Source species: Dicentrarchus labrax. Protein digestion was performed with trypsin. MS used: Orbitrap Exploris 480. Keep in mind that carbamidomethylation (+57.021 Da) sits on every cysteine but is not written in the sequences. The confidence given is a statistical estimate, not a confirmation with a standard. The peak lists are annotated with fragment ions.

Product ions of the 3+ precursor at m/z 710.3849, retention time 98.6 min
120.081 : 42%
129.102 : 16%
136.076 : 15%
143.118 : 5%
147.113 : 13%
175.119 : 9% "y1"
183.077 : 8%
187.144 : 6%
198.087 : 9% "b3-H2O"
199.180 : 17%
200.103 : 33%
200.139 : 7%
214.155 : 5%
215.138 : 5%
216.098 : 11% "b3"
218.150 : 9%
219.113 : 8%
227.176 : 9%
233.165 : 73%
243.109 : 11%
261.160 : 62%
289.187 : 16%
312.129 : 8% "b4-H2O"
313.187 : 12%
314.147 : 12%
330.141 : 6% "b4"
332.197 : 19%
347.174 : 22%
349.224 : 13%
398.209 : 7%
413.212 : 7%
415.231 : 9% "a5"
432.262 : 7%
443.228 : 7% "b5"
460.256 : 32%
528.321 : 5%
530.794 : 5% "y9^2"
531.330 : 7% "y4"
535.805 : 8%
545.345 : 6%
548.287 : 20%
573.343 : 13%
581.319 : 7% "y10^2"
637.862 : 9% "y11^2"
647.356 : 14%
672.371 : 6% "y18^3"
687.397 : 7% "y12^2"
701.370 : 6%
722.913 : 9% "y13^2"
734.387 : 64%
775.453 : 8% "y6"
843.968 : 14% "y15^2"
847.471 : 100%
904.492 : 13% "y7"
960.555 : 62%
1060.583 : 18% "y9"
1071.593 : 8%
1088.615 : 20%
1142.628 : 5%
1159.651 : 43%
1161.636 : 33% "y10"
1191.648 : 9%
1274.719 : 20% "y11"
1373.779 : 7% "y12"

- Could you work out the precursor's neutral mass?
  Using (m/z − 1.00728) × 3, the mass is 2128.133 Da.

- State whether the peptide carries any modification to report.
  Negative.

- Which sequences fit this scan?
  * GGTNINQAVLTGVEMLLKDR: confident
Probable co-eluting peptide: IFAQIISVCVAAK/2 at m/z 710.40, with 147.113 y1; 218.150 y2; 261.160 b2; 289.187 y3; 332.197 b3; 460.256 b4; 548.287 y5; 573.343 b5; 647.356 y6; 734.387 y7; 847.471 y8; 960.555 y9; 1088.615 y10; 1159.651 y11